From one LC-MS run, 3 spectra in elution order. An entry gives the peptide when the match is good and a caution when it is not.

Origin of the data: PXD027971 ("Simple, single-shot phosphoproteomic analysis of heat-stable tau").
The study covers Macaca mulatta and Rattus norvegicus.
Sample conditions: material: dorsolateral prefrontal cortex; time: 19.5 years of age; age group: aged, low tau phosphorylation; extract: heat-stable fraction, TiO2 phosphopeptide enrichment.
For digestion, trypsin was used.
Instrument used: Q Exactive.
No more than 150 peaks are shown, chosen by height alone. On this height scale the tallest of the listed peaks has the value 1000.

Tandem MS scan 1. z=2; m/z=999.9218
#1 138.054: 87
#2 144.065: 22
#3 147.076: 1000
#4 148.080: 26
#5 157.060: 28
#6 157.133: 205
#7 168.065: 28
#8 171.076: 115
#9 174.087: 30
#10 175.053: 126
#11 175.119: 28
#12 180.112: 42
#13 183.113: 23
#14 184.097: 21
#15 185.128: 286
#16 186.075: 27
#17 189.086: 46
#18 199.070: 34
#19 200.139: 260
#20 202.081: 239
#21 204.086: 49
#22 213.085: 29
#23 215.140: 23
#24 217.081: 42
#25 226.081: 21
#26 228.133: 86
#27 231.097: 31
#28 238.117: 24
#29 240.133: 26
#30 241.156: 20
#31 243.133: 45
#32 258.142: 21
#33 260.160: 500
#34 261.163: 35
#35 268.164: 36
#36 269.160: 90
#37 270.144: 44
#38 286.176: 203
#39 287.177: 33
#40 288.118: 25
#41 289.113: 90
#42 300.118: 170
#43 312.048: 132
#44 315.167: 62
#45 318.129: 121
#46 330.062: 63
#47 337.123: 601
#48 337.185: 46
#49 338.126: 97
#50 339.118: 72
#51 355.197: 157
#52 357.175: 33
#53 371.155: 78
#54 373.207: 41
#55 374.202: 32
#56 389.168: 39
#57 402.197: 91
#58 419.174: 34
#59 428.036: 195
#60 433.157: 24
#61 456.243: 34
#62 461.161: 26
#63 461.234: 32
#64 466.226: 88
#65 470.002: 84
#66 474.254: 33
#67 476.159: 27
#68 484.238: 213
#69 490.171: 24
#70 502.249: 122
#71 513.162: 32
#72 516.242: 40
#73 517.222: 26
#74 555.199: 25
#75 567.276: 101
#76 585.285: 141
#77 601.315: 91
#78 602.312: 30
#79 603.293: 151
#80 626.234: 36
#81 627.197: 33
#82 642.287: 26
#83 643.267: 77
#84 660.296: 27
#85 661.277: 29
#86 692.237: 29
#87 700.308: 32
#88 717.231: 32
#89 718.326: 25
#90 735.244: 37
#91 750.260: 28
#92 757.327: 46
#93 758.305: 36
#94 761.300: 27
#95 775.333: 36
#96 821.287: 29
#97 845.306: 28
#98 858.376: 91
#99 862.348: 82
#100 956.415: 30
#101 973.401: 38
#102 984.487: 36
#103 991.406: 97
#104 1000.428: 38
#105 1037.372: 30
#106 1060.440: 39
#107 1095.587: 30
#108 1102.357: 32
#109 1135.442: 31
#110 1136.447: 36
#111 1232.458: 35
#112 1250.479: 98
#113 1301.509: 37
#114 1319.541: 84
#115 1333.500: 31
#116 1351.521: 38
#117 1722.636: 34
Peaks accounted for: no assignments
Likeliest peptide: unknown

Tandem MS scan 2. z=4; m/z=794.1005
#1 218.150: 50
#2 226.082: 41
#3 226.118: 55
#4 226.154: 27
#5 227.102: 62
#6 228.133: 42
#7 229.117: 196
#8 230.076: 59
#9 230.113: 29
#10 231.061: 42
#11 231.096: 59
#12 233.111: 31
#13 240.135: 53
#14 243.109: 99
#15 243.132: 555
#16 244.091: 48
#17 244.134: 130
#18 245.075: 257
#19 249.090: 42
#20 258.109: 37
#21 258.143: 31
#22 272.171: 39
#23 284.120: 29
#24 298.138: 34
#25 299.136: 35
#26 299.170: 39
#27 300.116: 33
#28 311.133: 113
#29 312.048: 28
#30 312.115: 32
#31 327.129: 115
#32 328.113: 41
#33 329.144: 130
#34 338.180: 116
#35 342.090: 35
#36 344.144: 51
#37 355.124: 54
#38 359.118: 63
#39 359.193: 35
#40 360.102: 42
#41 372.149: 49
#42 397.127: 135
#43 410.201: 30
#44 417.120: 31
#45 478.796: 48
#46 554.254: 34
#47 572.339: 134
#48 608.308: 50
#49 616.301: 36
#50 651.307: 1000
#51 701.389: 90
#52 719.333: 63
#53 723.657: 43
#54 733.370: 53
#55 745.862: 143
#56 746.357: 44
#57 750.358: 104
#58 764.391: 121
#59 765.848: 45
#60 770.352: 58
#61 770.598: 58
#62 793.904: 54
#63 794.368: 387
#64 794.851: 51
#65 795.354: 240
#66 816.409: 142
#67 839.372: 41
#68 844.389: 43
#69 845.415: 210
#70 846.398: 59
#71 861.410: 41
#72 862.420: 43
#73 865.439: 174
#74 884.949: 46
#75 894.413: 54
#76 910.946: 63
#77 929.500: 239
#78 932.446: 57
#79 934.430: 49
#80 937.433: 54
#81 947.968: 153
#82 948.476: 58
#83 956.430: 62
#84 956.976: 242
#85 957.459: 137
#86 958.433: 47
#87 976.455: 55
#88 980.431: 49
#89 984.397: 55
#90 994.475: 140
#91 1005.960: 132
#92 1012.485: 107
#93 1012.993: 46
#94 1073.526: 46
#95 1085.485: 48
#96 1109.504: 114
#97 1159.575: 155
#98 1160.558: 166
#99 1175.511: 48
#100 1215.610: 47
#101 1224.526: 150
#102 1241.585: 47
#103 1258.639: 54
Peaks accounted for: no assignments
Likeliest peptide: unknown

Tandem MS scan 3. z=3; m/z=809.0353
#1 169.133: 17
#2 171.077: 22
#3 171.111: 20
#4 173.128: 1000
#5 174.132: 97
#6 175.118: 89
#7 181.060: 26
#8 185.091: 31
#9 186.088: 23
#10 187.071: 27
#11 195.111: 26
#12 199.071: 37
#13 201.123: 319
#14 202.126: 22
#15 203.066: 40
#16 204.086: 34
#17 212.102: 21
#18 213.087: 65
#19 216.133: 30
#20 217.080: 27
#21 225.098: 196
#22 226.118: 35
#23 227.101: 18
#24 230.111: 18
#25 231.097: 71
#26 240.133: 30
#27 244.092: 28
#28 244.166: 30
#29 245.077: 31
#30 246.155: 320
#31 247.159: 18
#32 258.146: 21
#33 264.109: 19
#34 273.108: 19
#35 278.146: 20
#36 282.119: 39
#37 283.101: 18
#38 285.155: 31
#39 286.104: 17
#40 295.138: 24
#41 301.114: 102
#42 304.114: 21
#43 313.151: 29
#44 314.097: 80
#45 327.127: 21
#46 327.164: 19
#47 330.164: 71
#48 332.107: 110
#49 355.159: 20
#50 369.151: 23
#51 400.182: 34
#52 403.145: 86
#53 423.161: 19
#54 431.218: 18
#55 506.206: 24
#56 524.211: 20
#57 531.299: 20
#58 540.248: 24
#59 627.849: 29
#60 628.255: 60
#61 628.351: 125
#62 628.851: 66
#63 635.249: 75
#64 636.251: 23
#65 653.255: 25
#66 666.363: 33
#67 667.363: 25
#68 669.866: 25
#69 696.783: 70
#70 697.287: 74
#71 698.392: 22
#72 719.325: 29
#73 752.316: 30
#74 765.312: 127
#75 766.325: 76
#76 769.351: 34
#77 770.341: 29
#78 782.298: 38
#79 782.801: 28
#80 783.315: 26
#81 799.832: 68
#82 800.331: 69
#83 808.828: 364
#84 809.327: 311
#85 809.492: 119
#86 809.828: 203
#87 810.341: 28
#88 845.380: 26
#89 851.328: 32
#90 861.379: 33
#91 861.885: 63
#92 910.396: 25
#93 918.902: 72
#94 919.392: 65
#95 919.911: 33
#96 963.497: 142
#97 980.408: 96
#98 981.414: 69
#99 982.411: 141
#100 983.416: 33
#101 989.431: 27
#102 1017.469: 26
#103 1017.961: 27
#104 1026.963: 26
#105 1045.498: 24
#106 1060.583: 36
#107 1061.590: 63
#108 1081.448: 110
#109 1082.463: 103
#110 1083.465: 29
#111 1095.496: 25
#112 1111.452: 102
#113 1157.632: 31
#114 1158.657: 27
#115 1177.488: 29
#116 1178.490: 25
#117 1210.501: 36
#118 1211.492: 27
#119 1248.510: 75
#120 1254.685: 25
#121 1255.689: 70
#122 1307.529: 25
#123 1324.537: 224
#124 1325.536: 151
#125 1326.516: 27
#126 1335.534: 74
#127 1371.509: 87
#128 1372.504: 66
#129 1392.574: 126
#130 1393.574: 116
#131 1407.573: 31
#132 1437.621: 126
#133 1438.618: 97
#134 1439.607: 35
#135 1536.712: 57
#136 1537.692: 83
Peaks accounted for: no assignments
Likeliest peptide: none found